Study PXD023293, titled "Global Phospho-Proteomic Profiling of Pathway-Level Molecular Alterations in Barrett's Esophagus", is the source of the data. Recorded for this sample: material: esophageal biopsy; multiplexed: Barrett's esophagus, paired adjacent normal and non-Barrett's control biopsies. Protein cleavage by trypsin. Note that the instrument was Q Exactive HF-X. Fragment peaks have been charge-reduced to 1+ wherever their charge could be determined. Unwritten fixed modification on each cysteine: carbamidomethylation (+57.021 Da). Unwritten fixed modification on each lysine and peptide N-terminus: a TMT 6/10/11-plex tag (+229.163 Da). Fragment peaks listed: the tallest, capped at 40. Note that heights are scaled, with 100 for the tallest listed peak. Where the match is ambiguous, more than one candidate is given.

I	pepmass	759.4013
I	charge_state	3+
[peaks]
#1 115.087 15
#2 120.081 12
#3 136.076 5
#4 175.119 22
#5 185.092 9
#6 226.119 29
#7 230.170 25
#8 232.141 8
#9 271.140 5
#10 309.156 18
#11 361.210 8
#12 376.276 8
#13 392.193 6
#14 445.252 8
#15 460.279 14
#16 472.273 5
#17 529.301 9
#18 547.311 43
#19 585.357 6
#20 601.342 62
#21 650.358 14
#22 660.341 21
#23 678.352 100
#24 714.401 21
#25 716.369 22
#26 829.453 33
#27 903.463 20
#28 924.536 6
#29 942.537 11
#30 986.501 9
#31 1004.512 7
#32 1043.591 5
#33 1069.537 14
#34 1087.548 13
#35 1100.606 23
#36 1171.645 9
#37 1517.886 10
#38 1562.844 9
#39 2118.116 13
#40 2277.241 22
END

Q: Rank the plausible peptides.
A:
1. MVSMPQTTAGTILDGVNVGR 0.99

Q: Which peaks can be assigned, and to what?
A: 175.12 -> y1, 226.12 -> PQ internal, 230.17 -> cleaved tag, 232.14 -> y2, 271.14 -> GVN internal, 361.21 -> b1, 445.25 -> y4, 460.28 -> b2, 529.30 -> b3-H2O, 547.31 -> b3, 601.34 -> y6, 650.36 -> a4, 660.34 -> b4-H2O, 678.35 -> b4, 716.37 -> y7, 829.45 -> y8, 903.46 -> b6, 942.54 -> y9, 986.50 -> b7-H2O, 1004.51 -> b7, 1043.59 -> y10, 1087.55 -> b8-H2O, 1100.61 -> y11, 1171.65 -> y12

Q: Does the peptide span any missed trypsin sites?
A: No.

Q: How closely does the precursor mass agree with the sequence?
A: The theoretical value, m/z 759.4029, yields a relative error of -2.0 ppm.

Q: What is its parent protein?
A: Supervillin (SVIL, O95425), residues 1715 to 1734.